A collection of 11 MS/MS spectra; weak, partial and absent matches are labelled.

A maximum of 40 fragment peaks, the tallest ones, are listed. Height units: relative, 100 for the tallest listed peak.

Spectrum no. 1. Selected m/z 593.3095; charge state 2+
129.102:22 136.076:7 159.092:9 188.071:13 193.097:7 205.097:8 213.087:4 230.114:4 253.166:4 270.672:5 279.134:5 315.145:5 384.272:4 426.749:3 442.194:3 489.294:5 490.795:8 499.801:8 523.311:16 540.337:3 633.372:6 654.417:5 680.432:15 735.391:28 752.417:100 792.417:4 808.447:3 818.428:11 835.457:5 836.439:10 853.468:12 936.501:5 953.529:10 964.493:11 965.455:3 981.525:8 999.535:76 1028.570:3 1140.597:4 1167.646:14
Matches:
* IRRNPDTQW 0.99
Formula: C51H80N18O15 | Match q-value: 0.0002 | Organism: Caenorhabditis elegans | Precursor neutral mass: 1184.604 Da
Peak identities:
129.102 22 none
136.076 7 none
159.092 9 immonium W
188.071 13 none
193.097 7 none
205.097 8 y1
213.087 4 int. PD
230.114 4 int. TQ
253.166 4 b2-NH3
270.672 5 b4^2+
279.134 5 none
315.145 5 y2-H2O
384.272 4 none
426.749 3 none
442.194 3 int. PDTQ
489.294 5 none
490.795 8 none
499.801 8 none
523.311 16 b4-NH3
540.337 3 b4
633.372 6 none
654.417 5 none
680.432 15 none
735.391 28 b6-NH3
752.417 100 b6
792.417 4 none
808.447 3 none
818.428 11 none
835.457 5 b7-H2O
836.439 10 b7-NH3
853.468 12 b7
936.501 5 none
953.529 10 a8
964.493 11 b8-NH3
965.455 3 none
981.525 8 b8
999.535 76 none
1028.570 3 none
1140.597 4 none
1167.646 14 none

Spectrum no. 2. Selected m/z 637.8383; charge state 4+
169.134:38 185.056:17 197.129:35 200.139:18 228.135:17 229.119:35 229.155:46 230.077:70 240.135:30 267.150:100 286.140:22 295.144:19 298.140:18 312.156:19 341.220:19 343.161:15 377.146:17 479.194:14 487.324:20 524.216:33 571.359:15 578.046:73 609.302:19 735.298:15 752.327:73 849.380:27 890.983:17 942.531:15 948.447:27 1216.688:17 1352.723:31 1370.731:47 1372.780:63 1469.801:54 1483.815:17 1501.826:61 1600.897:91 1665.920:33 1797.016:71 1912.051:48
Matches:
* FFDNIDPVVEGVEKQESKKQVL 0.90
Formula: C115H182N28O37 | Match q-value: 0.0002 | Organism: Caenorhabditis elegans | Precursor neutral mass: 2547.324 Da
Peak identities:
169.134 38 int. PV-CO
185.056 17 none
197.129 35 int. PV
200.139 18 int. NI-CO
228.135 17 int. NI
229.119 35 int. ID
229.155 46 none
230.077 70 int. DN
240.135 30 none
267.150 100 a2
286.140 22 int. VEG
295.144 19 b2
298.140 18 none
312.156 19 int. DPV
341.220 19 y3-H2O
343.161 15 int. DNI
377.146 17 int. FDN
479.194 14 none
487.324 20 y4
524.216 33 b4
571.359 15 none
578.046 73 none
609.302 19 none
735.298 15 b6-NH3
752.327 73 b6
849.380 27 b7
890.983 17 none
942.531 15 y8-NH3
948.447 27 b8
1216.688 17 y10
1352.723 31 none
1370.731 47 none
1372.780 63 y12
1469.801 54 none
1483.815 17 y13-H2O
1501.826 61 y13
1600.897 91 y14
1665.920 33 none
1797.016 71 y16
1912.051 48 y17

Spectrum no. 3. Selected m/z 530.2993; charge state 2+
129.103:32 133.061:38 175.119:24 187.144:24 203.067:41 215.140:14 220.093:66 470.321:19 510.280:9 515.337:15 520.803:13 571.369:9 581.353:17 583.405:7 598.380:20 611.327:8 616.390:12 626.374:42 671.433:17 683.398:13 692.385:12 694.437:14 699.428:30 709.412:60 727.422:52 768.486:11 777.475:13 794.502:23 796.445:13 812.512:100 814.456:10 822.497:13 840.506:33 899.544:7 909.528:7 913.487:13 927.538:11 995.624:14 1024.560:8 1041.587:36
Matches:
* RKNVQTISN 0.99
Formula: C43H78N16O15 | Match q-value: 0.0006 | Organism: Caenorhabditis elegans | Precursor neutral mass: 1058.584 Da
Peak identities:
129.103 32 none
133.061 38 y1
175.119 24 none
187.144 24 none
203.067 41 y2-NH3
215.140 14 none
220.093 66 y2
470.321 19 none
510.280 9 none
515.337 15 none
520.803 13 none
571.369 9 none
581.353 17 none
583.405 7 none
598.380 20 a5
611.327 8 none
616.390 12 none
626.374 42 b5
671.433 17 none
683.398 13 none
692.385 12 none
694.437 14 none
699.428 30 a6
709.412 60 b6-H2O
727.422 52 b6
768.486 11 none
777.475 13 none
794.502 23 none
796.445 13 none
812.512 100 a7
814.456 10 none
822.497 13 b7-H2O
840.506 33 b7
899.544 7 a8
909.528 7 b8-H2O
913.487 13 none
927.538 11 b8
995.624 14 none
1024.560 8 none
1041.587 36 none

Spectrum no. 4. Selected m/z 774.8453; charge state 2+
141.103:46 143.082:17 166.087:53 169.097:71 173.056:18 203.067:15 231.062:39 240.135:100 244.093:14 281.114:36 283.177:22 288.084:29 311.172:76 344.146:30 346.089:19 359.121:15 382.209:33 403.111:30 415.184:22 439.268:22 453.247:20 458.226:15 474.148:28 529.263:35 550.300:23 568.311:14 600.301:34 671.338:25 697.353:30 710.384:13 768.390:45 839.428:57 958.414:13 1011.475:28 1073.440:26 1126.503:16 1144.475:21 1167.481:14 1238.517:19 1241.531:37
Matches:
* AAPAAAKEEAAGDDDF 0.99
Formula: C65H97N17O27 | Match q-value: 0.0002 | Organism: Caenorhabditis elegans | Precursor neutral mass: 1547.676 Da
Peak identities:
141.103 46 none
143.082 17 b2
166.087 53 y1
169.097 71 none
173.056 18 none
203.067 15 none
231.062 39 none
240.135 100 b3
244.093 14 int. AGD
281.114 36 y2
283.177 22 a4
288.084 29 int. GDD
311.172 76 b4
344.146 30 none
346.089 19 int. DDD
359.121 15 int. AGDD
382.209 33 b5
403.111 30 int. GDDD
415.184 22 none
439.268 22 int. PAAAK
453.247 20 b6
458.226 15 int. AKEE
474.148 28 none
529.263 35 none
550.300 23 none
568.311 14 int. PAAAKE
600.301 34 none
671.338 25 none
697.353 30 none
710.384 13 b8
768.390 45 none
839.428 57 b9
958.414 13 none
1011.475 28 none
1073.440 26 none
1126.503 16 none
1144.475 21 none
1167.481 14 y11
1238.517 19 y12
1241.531 37 none

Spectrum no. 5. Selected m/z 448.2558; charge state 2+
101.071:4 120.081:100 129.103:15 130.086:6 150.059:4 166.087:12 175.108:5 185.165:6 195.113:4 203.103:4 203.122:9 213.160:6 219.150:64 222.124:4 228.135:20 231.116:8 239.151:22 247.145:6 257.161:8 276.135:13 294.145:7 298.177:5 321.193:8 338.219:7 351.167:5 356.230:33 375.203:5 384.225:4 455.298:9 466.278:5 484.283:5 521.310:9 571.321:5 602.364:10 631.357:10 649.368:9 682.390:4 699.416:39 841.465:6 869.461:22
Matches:
* FVQKVQF 0.50
Precursor neutral mass: 894.497 Da
Peak identities:
101.071 4 immonium Q
120.081 100 immonium F
129.103 15 none
130.086 6 none
150.059 4 none
166.087 12 y1
175.108 5 none
185.165 6 none
195.113 4 none
203.103 4 none
203.122 9 none
213.160 6 none
219.150 64 a2
222.124 4 none
228.135 20 int. VQ
231.116 8 none
239.151 22 none
247.145 6 b2
257.161 8 int. QK
276.135 13 y2-H2O
294.145 7 y2
298.177 5 none
321.193 8 none
338.219 7 none
351.167 5 none
356.230 33 int. VQK
375.203 5 b3
384.225 4 none
455.298 9 int. VQKV
466.278 5 none
484.283 5 none
521.310 9 y4
571.321 5 none
602.364 10 b5
631.357 10 none
649.368 9 y5
682.390 4 none
699.416 39 none
841.465 6 none
869.461 22 none

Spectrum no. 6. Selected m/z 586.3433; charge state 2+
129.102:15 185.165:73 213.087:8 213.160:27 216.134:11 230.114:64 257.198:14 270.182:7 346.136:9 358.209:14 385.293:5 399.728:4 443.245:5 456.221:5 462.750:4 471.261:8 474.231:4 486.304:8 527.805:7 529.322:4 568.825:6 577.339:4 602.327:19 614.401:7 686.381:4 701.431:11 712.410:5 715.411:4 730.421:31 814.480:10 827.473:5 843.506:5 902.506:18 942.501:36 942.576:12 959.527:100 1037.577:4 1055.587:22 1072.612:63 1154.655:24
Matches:
* VLGSNSKKKPN 0.99
Formula: C50H90N16O16 | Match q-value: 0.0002 | Organism: Caenorhabditis elegans | Precursor neutral mass: 1170.672 Da
Peak identities:
129.102 15 none
185.165 73 a2
213.087 8 y2-NH3
213.160 27 b2
216.134 11 int. SK
230.114 64 y2
257.198 14 int. KK
270.182 7 b3
346.136 9 int. GSNS
358.209 14 y3
385.293 5 int. KKK
399.728 4 y7-NH3^2+
443.245 5 y8-NH3^2+
456.221 5 none
462.750 4 none
471.261 8 b5
474.231 4 none
486.304 8 y4
527.805 7 y10-H2O^2+
529.322 4 none
568.825 6 none
577.339 4 prec-H2O^2+
602.327 19 none
614.401 7 y5
686.381 4 b7
701.431 11 y6
712.410 5 none
715.411 4 none
730.421 31 none
814.480 10 b8
827.473 5 none
843.506 5 none
902.506 18 y8
942.501 36 y9-NH3
942.576 12 b9
959.527 100 y9
1037.577 4 none
1055.587 22 y10-NH3
1072.612 63 y10
1154.655 24 none

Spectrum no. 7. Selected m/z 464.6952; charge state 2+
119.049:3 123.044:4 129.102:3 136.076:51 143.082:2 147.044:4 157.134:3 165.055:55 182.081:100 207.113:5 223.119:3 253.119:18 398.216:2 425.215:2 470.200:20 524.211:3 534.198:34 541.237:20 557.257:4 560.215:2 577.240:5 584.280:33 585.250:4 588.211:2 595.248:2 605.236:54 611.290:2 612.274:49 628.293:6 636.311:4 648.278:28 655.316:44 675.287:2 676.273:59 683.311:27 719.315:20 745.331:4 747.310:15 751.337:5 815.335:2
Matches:
* M[Oxidation]RDDAAAY 0.99
Formula: C37H57N11O15S | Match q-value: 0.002 | Organism: Caenorhabditis elegans | Precursor neutral mass: 927.376 Da
Peak identities:
119.049 3 none
123.044 4 none
129.102 3 none
136.076 51 immonium Y
143.082 2 int. AA
147.044 4 none
157.134 3 none
165.055 55 none
182.081 100 y1
207.113 5 none
223.119 3 none
253.119 18 y2
398.216 2 none
425.215 2 none
470.200 20 b4-CH4SO
524.211 3 none
534.198 34 b4
541.237 20 b5-CH4SO
557.257 4 none
560.215 2 none
577.240 5 a5
584.280 33 none
585.250 4 none
588.211 2 b5-NH3
595.248 2 none
605.236 54 b5
611.290 2 none
612.274 49 b6-CH4SO
628.293 6 none
636.311 4 none
648.278 28 a6
655.316 44 none
675.287 2 none
676.273 59 b6
683.311 27 b7-CH4SO
719.315 20 a7
745.331 4 none
747.310 15 b7
751.337 5 none
815.335 2 none

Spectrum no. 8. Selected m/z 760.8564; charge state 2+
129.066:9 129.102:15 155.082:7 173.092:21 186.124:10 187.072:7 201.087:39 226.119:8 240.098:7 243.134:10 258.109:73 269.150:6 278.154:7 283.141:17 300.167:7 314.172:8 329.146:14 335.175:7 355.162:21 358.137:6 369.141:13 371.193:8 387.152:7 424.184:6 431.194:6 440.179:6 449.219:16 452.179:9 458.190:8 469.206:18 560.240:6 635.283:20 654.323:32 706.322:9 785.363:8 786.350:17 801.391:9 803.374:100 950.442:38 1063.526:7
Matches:
* AEGAELFPAGENGKM 0.99
Formula: C65H101N17O23S | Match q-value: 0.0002 | Organism: Caenorhabditis elegans | Precursor neutral mass: 1519.698 Da
Peak identities:
129.066 9 int. GA
129.102 15 none
155.082 7 none
173.092 21 a2
186.124 10 int. GK
187.072 7 int. EG
201.087 39 b2
226.119 8 int. PAG
240.098 7 b3-H2O
243.134 10 int. EL
258.109 73 b3
269.150 6 none
278.154 7 y2
283.141 17 none
300.167 7 int. NGK
314.172 8 int. AEL
329.146 14 b4
335.175 7 y3
355.162 21 int. PAGE
358.137 6 int. GENG
369.141 13 none
371.193 8 int. GAEL
387.152 7 int. EGAE
424.184 6 none
431.194 6 none
440.179 6 b5-H2O
449.219 16 y4
452.179 9 none
458.190 8 b5
469.206 18 int. PAGEN
560.240 6 none
635.283 20 y6
654.323 32 none
706.322 9 y7
785.363 8 y8-H2O
786.350 17 y8-NH3
801.391 9 none
803.374 100 y8
950.442 38 y9
1063.526 7 y10

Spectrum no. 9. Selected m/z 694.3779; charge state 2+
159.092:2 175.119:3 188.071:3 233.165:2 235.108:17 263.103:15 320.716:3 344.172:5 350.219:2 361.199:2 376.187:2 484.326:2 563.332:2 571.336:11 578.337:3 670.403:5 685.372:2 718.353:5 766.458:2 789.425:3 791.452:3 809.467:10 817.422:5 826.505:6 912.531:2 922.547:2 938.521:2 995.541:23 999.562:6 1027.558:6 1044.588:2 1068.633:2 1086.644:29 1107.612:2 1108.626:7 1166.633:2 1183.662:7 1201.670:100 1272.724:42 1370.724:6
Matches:
* DFLGERVPIRW 0.99
Formula: C65H98N18O16 | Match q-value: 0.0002 | Organism: Caenorhabditis elegans | Precursor neutral mass: 1386.741 Da
Peak identities:
159.092 2 immonium W
175.119 3 none
188.071 3 none
233.165 2 none
235.108 17 a2
263.103 15 b2
320.716 3 none
344.172 5 y2-NH3
350.219 2 none
361.199 2 y2
376.187 2 b3
484.326 2 none
563.332 2 y9^2+
571.336 11 y4
578.337 3 none
670.403 5 y5
685.372 2 prec-H2O^2+
718.353 5 b6
766.458 2 none
789.425 3 a7
791.452 3 none
809.467 10 none
817.422 5 b7
826.505 6 y6
912.531 2 none
922.547 2 none
938.521 2 y7-NH3
995.541 23 y8-NH3
999.562 6 a9
1027.558 6 b9
1044.588 2 none
1068.633 2 none
1086.644 29 none
1107.612 2 none
1108.626 7 y9-NH3
1166.633 2 b10-NH3
1183.662 7 b10
1201.670 100 none
1272.724 42 y10
1370.724 6 none

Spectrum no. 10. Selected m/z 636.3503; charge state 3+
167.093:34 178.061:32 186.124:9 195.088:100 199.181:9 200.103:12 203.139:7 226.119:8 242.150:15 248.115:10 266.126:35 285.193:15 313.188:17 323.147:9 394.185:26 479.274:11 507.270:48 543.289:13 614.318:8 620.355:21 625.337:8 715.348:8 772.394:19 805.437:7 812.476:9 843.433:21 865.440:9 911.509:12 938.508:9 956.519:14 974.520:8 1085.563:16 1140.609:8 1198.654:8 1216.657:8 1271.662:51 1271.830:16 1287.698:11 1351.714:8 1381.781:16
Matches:
* GHAGAIIAGGKGTAGDKIEAL 0.99
Formula: C82H139N25O27 | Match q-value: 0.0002 | Organism: Caenorhabditis elegans | Precursor neutral mass: 1906.029 Da
Peak identities:
167.093 34 a2
178.061 32 none
186.124 9 int. GK
195.088 100 b2
199.181 9 none
200.103 12 int. AGA
203.139 7 y2
226.119 8 none
242.150 15 int. GAI
248.115 10 b3-H2O
266.126 35 b3
285.193 15 none
313.188 17 int. AGAI
323.147 9 b4
394.185 26 b5
479.274 11 a6
507.270 48 b6
543.289 13 none
614.318 8 none
620.355 21 b7
625.337 8 none
715.348 8 none
772.394 19 none
805.437 7 b10
812.476 9 none
843.433 21 none
865.440 9 none
911.509 12 none
938.508 9 none
956.519 14 none
974.520 8 y10
1085.563 16 none
1140.609 8 none
1198.654 8 y13-H2O
1216.657 8 y13
1271.662 51 none
1271.830 16 none
1287.698 11 y14
1351.714 8 none
1381.781 16 none

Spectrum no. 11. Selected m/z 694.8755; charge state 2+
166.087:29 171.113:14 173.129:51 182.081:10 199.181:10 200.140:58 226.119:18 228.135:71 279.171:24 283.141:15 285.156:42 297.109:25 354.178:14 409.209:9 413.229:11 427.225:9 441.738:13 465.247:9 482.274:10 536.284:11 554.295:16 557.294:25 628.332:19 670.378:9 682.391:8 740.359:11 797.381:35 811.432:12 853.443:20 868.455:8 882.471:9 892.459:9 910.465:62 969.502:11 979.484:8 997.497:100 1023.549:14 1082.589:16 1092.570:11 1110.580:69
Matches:
* SLGPQAKEGELIF 0.99
Formula: C63H101N15O20 | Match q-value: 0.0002 | Organism: Caenorhabditis elegans | Precursor neutral mass: 1387.736 Da
Peak identities:
166.087 29 y1
171.113 14 int. LG
173.129 51 a2
182.081 10 none
199.181 10 none
200.140 58 int. AK
226.119 18 int. PQ
228.135 71 none
279.171 24 y2
283.141 15 int. GPQ
285.156 42 none
297.109 25 none
354.178 14 int. GPQA
409.209 9 none
413.229 11 none
427.225 9 none
441.738 13 none
465.247 9 b5-H2O
482.274 10 none
536.284 11 b6-H2O
554.295 16 b6
557.294 25 none
628.332 19 none
670.378 9 none
682.391 8 b7
740.359 11 none
797.381 35 none
811.432 12 b8
853.443 20 none
868.455 8 b9
882.471 9 none
892.459 9 none
910.465 62 none
969.502 11 a10
979.484 8 b10-H2O
997.497 100 b10
1023.549 14 none
1082.589 16 a11
1092.570 11 b11-H2O
1110.580 69 b11

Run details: The biological material was derived from Caenorhabditis elegans. Protease for the digest: chymotrypsin.